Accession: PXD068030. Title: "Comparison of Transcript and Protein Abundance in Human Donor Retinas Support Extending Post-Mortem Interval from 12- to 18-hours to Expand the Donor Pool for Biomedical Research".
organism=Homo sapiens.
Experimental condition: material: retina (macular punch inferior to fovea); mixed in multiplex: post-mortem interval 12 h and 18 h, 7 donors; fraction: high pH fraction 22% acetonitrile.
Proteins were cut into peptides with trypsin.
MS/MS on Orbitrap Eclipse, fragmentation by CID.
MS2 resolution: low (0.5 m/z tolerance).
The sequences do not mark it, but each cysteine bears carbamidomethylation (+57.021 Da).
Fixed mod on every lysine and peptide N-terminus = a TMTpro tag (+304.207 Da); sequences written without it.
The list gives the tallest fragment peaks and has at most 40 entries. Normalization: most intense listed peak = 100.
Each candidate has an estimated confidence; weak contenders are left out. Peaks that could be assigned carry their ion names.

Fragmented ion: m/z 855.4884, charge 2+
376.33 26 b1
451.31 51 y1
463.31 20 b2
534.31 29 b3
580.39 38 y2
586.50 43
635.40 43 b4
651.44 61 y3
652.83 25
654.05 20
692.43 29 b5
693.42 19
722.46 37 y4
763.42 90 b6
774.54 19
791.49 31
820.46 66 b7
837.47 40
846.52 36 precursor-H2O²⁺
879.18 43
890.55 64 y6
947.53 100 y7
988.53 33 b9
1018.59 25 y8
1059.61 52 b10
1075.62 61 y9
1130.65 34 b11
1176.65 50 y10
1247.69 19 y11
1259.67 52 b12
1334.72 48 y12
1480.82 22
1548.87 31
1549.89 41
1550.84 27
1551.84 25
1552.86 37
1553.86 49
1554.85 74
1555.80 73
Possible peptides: {"ASATGAGPAAAEK": "secure"}
Share of listed intensity explained: 63%; Backbone bonds with an ion: 11 of 12; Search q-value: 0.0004; Source protein: Potassium/sodium hyperpolarization-activated cyclic nucleotide-gated channel 1 (HCN1, O60741); Residues: 25-37; Protein's organism: Homo sapiens; Precursor neutral mass: 1708.962 Da